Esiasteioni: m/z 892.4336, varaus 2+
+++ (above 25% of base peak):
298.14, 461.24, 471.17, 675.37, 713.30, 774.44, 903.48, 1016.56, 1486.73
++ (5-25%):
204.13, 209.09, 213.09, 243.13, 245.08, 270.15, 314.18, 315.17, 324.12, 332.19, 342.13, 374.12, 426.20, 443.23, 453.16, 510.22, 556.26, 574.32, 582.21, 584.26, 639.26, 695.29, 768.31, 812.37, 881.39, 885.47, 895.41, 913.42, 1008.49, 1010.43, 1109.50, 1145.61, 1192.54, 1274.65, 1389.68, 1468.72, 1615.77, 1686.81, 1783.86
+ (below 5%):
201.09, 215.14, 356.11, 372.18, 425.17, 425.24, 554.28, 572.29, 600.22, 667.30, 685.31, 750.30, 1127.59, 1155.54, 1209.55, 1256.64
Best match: PAEPDEEIEVTIEQGK [99%]
Chemical formula: C76H122N18O31 | Monoisotopic mass: 1782.8523 Da | Precursor error: +0.2 ppm | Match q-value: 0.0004 | Protein: Pyruvate carboxylase 2 (PYC2, P32327) | Residues: 1032-1047 | Protein's organism: Saccharomyces cerevisiae | Neutral mass: 1782.853 Da | Specificity: one end was not made by the enzyme
Peak labels: 204.13 (y2); 332.19 (y3); 461.24 (y4); 574.32 (y5); 675.37 (y6); 774.44 (y7); 903.48 (y8); 1016.56 (y9); 1145.61 (y10); 1274.65 (y11); 1389.68 (y12); 1486.73 (y13); 1615.77 (y14); 1686.81 (y15); 298.14 (b3); 510.22 (b5); 639.26 (b6); 768.31 (b7); 881.39 (b8); 1010.43 (b9); 1109.50 (b10); 314.18 (y3-H2O); 315.17 (y3-NH3); 443.23 (y4-H2O); 885.47 (y8-H2O); 1127.59 (y10-H2O); 1256.64 (y11-H2O); 1468.72 (y13-H2O); 750.30 (b7-H2O); 1192.54 (b11-H2O); 270.15 (a3); 1783.86 (precursor); 201.09 (internal AE); 213.09 (internal PD); 215.14 (internal TI); 243.13 (internal EI); 245.08 (internal DE); 324.12 (internal EPD-H2O); 342.13 (internal EPD); 356.11 (internal DEE-H2O); 372.18 (internal EEI); 374.12 (internal DEE); 471.17 (internal EPDE); 584.26 (internal PDEEI); 713.30 (internal PDEEIE)

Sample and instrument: The specimen is from Saccharomyces cerevisiae. Experimental condition: material: affinity pull-down eluate. Proteins were subjected to digestion with trypsin. These spectra were measured on Orbitrap Fusion Lumos. These are deconvoluted peaks, so an ion of higher charge, the precursor included, can appear at its 1+ m/z.